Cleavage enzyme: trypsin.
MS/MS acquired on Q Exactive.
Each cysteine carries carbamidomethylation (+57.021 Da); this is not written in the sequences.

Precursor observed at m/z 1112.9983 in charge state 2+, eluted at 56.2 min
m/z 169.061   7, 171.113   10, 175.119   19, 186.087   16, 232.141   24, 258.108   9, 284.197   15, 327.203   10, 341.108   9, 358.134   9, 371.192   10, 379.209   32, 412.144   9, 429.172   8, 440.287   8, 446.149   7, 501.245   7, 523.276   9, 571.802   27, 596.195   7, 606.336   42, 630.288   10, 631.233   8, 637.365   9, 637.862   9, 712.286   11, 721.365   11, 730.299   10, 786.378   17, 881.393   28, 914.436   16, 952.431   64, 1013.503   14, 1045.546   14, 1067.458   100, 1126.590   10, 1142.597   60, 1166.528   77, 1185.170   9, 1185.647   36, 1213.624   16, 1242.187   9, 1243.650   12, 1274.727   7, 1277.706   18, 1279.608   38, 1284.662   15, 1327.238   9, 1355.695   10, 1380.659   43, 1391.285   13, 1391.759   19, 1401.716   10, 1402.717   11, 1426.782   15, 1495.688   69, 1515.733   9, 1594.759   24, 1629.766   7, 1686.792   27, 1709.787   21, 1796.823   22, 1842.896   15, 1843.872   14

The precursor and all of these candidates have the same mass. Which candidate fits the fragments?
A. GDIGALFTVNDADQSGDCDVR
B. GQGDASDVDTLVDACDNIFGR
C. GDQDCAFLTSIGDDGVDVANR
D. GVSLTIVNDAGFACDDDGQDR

Answer: B, GQGDASDVDTLVDACDNIFGR. The counts of b and y ions that match are 1 for A, 20 for B, 1 for C and 1 for D.

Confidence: probable, 90%
Marked peaks:
mz,ion
1067.458,y9
1166.528,y10
1495.688,y13
952.431,y8
1380.659,y12
606.336,y5
1279.608,y11
379.209,y3
881.393,y7
1594.759,y14
232.141,y2
1796.823,y16
1709.787,y15
175.119,y1
186.087,b2
721.365,y6
712.286,b8-H2O
730.299,b8
412.144,b5-NH3
358.134,b4
341.108,b4-NH3
631.233,b7
429.172,b5
169.061,b2-NH3
Likely also present: VAIVGVGNCAASLVQGVEYYR (2+, m/z 1113.07): b2 171.113, b3 284.197, b5 440.287, y3 501.245, y4 630.288, y6 786.378, y7 914.436, y8 1013.503, y9 1126.590, y10 1213.624, y11 1284.662, y12 1355.695, y13 1515.733, y14 1629.766, y15 1686.792